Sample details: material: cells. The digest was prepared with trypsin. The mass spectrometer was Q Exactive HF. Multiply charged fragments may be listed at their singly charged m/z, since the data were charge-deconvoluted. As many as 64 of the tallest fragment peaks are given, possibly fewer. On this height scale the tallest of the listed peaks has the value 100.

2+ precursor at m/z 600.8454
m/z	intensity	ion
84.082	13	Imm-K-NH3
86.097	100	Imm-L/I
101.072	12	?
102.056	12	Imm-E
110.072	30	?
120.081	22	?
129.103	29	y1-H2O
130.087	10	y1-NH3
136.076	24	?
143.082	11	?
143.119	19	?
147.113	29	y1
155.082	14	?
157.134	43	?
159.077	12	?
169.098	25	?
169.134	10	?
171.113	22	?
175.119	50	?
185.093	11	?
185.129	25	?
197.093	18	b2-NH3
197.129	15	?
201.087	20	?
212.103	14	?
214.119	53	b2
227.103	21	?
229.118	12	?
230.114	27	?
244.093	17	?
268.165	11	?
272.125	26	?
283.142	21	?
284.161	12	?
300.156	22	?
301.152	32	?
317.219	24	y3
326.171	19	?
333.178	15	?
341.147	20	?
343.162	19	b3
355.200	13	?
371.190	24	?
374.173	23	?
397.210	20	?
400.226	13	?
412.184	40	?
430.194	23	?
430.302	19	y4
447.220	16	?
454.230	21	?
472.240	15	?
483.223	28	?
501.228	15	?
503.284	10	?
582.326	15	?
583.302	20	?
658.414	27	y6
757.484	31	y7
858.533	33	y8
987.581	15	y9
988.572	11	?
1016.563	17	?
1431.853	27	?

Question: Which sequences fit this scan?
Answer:
* VNETVDIIGIK: 99%

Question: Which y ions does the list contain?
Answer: y1, y3, y4, y6, y7, y8 and y9.

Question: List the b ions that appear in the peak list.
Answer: b2 and b3.